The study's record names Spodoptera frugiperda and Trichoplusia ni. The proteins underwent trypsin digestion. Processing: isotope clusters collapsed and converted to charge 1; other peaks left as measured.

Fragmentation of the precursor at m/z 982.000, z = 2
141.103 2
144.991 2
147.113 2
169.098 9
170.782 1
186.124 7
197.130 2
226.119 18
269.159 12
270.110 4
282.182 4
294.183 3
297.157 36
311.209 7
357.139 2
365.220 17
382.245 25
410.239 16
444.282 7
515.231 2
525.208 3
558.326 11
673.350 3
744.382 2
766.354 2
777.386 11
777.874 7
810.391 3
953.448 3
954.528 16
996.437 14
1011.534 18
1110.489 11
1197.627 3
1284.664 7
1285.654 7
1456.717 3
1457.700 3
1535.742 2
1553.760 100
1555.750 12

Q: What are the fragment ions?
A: 147.113 [y1 +K], 444.282 [y4 +PTV], 558.326 [y5 +N], 673.350 [y6 +D], 744.382 [y7 +A], 954.528 [y9 +PL], 1011.534 [y10 +G], 1197.627 [y11 +W], 1284.664 [y12 +S], 1456.717 [y14 +GD], 1553.760 [y15 +P], 777.386 [y15 2+], 226.119 [b3 +AGP], 297.157 [b4 +A], 410.239 [b5 +L], 1535.742 [y15-H2O], 269.159 [a4], 382.245 [a5], 141.103 [int PA-CO], 169.098 [int PA], 270.110 [int PGD], 282.182 [int PAL], 357.139 [int PGDS]

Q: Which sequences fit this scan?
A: AGPALPGDSWGPLADNPTVK (0.98)

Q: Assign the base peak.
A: m/z: 1553.760 | Ion: y15 | Description: the last 15 residues (PGDSWGPLADNPTVK), charge 1+